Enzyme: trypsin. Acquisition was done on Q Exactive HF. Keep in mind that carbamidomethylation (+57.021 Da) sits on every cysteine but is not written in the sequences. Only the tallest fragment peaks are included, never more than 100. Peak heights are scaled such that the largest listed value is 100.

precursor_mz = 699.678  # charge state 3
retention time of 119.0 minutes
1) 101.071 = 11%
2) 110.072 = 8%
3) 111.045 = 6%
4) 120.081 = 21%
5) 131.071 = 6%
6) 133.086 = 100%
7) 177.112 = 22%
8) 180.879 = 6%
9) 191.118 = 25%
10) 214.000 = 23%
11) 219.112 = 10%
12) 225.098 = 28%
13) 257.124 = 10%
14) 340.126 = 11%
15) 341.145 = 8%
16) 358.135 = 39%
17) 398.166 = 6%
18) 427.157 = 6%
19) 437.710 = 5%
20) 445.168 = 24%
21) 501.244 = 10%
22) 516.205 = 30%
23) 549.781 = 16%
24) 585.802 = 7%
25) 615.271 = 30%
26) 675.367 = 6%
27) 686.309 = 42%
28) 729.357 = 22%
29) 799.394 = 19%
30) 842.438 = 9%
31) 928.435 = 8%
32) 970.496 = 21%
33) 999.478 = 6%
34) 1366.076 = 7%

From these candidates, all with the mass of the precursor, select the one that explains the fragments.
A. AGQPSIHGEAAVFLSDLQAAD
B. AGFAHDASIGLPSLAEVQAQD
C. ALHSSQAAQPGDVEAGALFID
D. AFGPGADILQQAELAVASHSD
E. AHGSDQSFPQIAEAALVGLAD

D
The counts of b and y ions that match are 1 for A, 0 for B, 0 for C, 13 for D and 0 for E.

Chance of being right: 99%
Ion assignments:
m/z 686.31: y(7)
m/z 358.14: y(3)
m/z 615.27: y(6)
m/z 516.21: y(5)
m/z 225.10: int SH
m/z 191.12: a(2)
m/z 445.17: y(4)
m/z 729.36: b(8)
m/z 120.08: immonium F
m/z 970.50: b(10)
m/z 799.39: y(8)
m/z 101.07: immonium Q
m/z 340.13: y(3)-H2O
m/z 501.24: b(6)
m/z 257.12: int QQ
m/z 219.11: b(2)
m/z 842.44: b(9)
m/z 928.44: y(9)
m/z 110.07: immonium H
m/z 341.15: int PGAD
m/z 427.16: y(4)-H2O
m/z 999.48: y(10)